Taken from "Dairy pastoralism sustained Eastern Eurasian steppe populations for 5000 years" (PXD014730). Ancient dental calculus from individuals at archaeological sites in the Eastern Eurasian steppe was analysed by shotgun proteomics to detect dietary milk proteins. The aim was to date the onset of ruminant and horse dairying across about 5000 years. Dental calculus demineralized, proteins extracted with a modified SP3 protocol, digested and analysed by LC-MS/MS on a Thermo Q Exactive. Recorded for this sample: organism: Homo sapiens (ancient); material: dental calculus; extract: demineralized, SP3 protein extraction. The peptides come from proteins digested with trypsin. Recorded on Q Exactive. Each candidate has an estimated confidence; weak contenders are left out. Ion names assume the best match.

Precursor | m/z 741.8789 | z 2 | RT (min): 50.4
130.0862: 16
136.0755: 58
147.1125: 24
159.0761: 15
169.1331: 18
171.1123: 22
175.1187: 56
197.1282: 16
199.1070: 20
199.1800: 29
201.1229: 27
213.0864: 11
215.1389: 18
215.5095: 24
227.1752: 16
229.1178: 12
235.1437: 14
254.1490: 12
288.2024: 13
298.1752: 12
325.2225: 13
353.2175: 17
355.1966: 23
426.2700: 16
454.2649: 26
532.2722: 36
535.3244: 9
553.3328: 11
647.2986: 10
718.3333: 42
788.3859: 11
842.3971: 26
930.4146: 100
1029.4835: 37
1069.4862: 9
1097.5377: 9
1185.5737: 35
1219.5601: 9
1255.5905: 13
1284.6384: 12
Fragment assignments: 930.41 y8, 175.12 y1, 718.33 y6, 1029.48 y9, 532.27 y4, 1185.57 y11, 201.12 internal LN(deam)-28, 454.26 b5, 355.20 b4, 171.11 a2, 199.11 b2, 169.13 internal PV-28, 353.22 internal PVGV, 197.13 internal PV, 426.27 a5, 229.12 internal LN(deam), 298.18 b3, 1284.64 y12, 254.15 internal PVG, 213.09 internal PN(deam), 553.33 b6, 647.30 y5, 535.32 b6-18
Interpretation: TPVGVVPN(deam)ADELN(deam)R
Reliability: 99%
Mods: deamidation on N8 and deamidation on N13; Chemical formula: C63H103N17O24; Calculated mass: 1481.7362 Da; Precursor mass error: +4.8 ppm; Cleavages seen: 9 of 13; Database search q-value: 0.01